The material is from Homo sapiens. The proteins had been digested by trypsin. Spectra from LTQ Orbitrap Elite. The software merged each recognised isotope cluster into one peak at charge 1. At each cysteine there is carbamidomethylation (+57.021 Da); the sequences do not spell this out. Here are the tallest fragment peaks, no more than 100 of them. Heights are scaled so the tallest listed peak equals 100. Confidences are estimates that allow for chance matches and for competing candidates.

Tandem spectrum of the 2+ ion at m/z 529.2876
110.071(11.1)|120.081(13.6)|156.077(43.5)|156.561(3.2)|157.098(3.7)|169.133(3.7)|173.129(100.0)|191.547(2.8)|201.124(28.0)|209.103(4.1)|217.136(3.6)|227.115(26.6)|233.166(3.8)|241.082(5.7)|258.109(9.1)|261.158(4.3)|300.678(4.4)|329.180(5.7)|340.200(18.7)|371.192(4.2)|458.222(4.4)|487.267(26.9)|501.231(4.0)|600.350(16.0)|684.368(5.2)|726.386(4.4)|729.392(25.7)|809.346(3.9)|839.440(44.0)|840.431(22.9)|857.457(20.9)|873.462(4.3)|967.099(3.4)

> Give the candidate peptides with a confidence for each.
  SLQELFLAH - confident

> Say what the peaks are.
173.13 a2; 839.44 y7-H2O; 156.08 y1; 201.12 b2; 487.27 y4; 227.12 y2; 729.39 y6; 840.43 y7-NH3; 857.46 y7; 340.20 y3; 600.35 y5; 120.08 imm F; 110.07 imm H; 258.11 internal QE; 329.18 b3; 458.22 b4; 300.68 y5++; 261.16 internal LF; 371.19 internal LQE; 209.10 y2-H2O; 233.17 internal LF-CO